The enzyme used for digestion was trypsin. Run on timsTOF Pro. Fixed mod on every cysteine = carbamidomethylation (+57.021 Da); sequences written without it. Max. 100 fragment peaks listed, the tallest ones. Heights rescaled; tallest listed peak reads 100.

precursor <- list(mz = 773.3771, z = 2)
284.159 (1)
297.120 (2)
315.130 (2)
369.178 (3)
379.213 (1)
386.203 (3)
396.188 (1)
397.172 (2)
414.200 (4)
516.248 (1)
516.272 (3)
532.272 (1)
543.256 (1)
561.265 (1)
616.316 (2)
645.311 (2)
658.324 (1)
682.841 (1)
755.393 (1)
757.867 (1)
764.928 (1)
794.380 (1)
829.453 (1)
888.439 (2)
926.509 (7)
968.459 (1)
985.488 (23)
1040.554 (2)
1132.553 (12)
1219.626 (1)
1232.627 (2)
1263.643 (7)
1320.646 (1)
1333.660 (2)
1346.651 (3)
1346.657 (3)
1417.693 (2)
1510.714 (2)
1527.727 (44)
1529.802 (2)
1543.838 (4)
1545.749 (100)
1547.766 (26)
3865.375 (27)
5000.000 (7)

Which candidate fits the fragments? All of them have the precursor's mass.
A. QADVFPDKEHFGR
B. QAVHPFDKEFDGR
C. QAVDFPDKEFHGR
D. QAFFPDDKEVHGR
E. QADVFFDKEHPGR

A
Number of matched b and y ions: 13 for A, 2 for B, 10 for C, 2 for D and 8 for E.

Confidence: near certain, 99%
Identified fragments: b3-H2O (297.12) | b3 (315.13) | y3 (379.21) | a4 (386.20) | b4-H2O (396.19) | b4-NH3 (397.17) | b4 (414.20) | y4 (516.27) | b5-H2O (543.26) | b5 (561.27) | y10(2+) (616.32) | y5 (645.31) | b6 (658.32) | y6-H2O (755.39) | y7 (888.44) | y8-NH3 (968.46) | y8 (985.49) | y9 (1132.55) | y11 (1346.65) | y12 (1417.69) | p (1545.75)